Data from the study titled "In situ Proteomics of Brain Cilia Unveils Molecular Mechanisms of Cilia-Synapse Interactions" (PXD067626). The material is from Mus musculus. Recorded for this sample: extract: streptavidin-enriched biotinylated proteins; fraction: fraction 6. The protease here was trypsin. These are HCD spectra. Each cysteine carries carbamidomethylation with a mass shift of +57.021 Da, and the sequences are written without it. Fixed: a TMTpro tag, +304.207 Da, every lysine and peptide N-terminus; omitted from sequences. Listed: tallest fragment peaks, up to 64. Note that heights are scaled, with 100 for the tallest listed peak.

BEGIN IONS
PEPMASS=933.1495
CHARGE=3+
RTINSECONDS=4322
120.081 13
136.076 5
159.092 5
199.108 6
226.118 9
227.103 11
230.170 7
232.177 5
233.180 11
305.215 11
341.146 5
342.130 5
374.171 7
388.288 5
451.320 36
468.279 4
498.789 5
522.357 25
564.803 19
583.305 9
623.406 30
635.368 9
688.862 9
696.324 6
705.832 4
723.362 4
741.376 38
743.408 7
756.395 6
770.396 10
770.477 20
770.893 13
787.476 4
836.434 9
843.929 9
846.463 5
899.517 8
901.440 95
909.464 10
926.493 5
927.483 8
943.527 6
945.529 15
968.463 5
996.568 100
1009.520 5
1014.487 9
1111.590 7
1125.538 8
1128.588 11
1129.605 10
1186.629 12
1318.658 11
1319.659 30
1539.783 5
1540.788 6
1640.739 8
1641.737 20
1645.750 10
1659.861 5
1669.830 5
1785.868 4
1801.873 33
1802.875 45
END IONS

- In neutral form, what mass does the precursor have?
  2796.427 Da = 3 × (m/z − 1.00728).

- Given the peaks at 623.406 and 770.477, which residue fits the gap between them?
  The separation is 147.071, consistent with phenylalanine (F) at residue mass 147.068.

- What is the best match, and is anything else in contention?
  PATGRPEDTFYFDPEFTAK
How sure: 99%

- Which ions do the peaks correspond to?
  451.320: y1 +K, 522.357: y2 +A, 623.406: y3 +T, 770.477: y4 +F, 899.517: y5 +E, 996.568: y6 +P, 498.789: y6 2+, 1111.590: y7 +D, 1669.830: y11, 787.476: b5, 1128.588: b8 +PED, 564.803: b8 2+, 688.862: b10 2+ +TF, 1539.783: b11 +Y, 770.396: b11 2+, 843.929: b12 2+ +F, 1801.873: b13 +D, 901.440: b13 2+, 1014.487: b15 2+ +PE, 927.483: prec-NH3 3+, 199.108: internal PE-CO, 227.103: internal PE, 342.130: internal PED, 374.171: internal PEF, 120.081: immonium F, 136.076: immonium Y, 305.215: whole tag, 770.893: b11 2+ isotope, 1540.788: b11 isotope, 1802.875: b13 isotope

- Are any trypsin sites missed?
  No site was missed.

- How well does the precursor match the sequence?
  By calculation the m/z is 933.1491, which means an error of +0.4 ppm.

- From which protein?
  Ribosomal protein S6 kinase alpha-3 (Rps6ka3, P18654), residues 346 to 364.